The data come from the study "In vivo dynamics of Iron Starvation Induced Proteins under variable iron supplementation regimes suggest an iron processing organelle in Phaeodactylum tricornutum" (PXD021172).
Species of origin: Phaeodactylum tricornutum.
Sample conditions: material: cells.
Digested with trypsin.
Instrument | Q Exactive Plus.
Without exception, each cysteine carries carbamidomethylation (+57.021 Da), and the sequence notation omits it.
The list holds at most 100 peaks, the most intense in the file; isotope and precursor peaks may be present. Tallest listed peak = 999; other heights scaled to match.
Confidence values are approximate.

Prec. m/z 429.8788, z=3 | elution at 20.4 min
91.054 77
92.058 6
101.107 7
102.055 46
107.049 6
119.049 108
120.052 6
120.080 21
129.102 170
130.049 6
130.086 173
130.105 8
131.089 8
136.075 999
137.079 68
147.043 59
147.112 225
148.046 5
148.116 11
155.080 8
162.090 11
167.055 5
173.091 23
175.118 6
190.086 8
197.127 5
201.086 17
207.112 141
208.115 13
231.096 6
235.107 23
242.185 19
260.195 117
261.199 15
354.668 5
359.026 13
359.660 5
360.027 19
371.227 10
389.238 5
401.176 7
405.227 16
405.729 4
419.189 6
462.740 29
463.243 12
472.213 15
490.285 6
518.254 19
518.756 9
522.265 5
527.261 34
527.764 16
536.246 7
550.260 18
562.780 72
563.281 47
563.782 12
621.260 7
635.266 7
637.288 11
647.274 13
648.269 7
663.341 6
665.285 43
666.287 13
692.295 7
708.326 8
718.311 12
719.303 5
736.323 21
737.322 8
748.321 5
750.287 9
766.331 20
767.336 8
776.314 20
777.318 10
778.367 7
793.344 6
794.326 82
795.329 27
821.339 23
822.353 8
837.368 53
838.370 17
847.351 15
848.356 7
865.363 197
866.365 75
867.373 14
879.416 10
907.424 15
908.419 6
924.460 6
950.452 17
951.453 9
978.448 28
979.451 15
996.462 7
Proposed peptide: YAEDRYTEIK
Confidence: very high, 99%
Formula: C57H86N14O20; Mass error: +0.2 ppm; Backbone bonds with an ion: 8 of 9; From protein: Elongation factor 1 alpha (Q5EUA2); Protein positions: 144-153; Measured neutral mass: 1286.615 Da; Residues whose order the peaks leave open: R5-Y6
Peak identities:
101.107,imm(K)
102.055,imm(E)
129.102,y1-18
130.086,y1-17
130.105,y1-18 iso1
131.089,y1-17 iso1
136.075,imm(Y)
137.079,imm(Y) iso1
147.112,y1
148.116,y1 iso1
173.091,AE-28 internal
201.086,AE internal
207.112,a2
208.115,a2 iso1
231.096,TE internal
235.107,b2
242.185,y2-18
260.195,y2
261.199,y2 iso1
371.227,y3-18
389.238,y3
401.176,EDR internal
405.227,y6^2+
405.729,y6^2+ iso1
462.740,y7^2+
463.243,y7^2+ iso1
472.213,AEDR internal
490.285,y4
518.254,y8-18^2+
518.756,y8-18^2+ iso1
527.261,y8^2+
527.764,y8^2+ iso1
536.246,DRYT internal
550.260,RYTE internal
562.780,y9^2+
563.281,y9^2+ iso1
563.782,y9^2+ iso2